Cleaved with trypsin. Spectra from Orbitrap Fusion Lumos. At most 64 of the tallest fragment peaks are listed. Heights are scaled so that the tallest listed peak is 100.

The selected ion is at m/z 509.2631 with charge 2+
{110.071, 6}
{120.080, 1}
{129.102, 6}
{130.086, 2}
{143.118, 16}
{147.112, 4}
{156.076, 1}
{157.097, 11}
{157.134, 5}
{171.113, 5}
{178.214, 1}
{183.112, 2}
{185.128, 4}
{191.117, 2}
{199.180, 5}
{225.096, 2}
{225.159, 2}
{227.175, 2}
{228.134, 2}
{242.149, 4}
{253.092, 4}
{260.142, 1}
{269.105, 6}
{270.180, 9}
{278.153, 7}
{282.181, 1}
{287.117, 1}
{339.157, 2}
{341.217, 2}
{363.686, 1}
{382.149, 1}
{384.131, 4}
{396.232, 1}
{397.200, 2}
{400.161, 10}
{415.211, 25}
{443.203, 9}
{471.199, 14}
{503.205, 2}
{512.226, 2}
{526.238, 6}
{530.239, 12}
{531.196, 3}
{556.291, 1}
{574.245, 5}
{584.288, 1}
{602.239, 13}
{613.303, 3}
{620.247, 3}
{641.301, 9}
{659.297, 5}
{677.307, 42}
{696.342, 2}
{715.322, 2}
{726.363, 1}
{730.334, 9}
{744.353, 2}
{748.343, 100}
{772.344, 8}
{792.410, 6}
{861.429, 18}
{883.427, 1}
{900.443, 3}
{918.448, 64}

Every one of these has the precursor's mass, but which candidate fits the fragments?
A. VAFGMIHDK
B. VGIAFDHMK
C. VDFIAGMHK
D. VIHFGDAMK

B, namely VGIAFDHMK. Matched b and y fragment ions: 3 for A, 12 for B, 3 for C and 3 for D.

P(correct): 0.99
Ion assignments: 147.11 (y1), 278.15 (y2), 415.21 (y3), 530.24 (y4), 677.31 (y5), 339.16 (y5++), 748.34 (y6), 861.43 (y7), 918.45 (y8), 157.10 (b2), 270.18 (b3), 341.22 (b4), 130.09 (y1-NH3), 260.14 (y2-H2O), 397.20 (y3-H2O), 512.23 (y4-H2O), 659.30 (y5-H2O), 730.33 (y6-H2O), 900.44 (y8-H2O), 129.10 (a2), 143.12 (int(GI-CO)), 157.13 (int(IA-CO)), 171.11 (int(GI)), 185.13 (int(IA)), 225.10 (int(DH-CO)), 242.15 (int(GIA)), 253.09 (int(DH)), 269.11 (int(HM)), 384.13 (int(DHM)), 400.16 (int(FDH)), 471.20 (int(AFDH)), 110.07 (imm. H), 120.08 (imm. F)